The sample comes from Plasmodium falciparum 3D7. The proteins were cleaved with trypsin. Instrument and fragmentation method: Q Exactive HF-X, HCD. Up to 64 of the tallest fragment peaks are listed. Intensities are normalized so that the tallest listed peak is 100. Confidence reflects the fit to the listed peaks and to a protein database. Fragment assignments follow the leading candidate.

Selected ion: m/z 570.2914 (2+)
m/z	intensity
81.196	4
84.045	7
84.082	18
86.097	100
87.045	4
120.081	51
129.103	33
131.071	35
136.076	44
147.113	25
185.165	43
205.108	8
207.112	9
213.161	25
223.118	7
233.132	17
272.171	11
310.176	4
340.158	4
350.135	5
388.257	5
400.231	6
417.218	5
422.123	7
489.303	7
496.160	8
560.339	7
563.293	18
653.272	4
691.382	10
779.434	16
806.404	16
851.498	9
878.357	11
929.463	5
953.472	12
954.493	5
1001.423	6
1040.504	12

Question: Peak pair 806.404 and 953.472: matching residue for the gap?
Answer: They sit 147.068 apart, and that matches phenylalanine (F) (residue mass 147.068).

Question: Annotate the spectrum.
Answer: 147.113 (y1 +K) | 388.257 (y3 +LQ) | 489.303 (y4 +T) | 560.339 (y5 +A) | 691.382 (y6 +M) | 806.404 (y7 +D) | 953.472 (y8 +F) | 1040.504 (y9 +S) | 129.103 (y1-H2O) | 350.135 (internal SFD) | 417.218 (internal MATL) | 84.045 (immonium Q-NH3) | 84.082 (immonium K-NH3) | 86.097 (immonium L/I) | 120.081 (immonium F)

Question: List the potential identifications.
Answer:
  VSFDMATLQK, probability 99%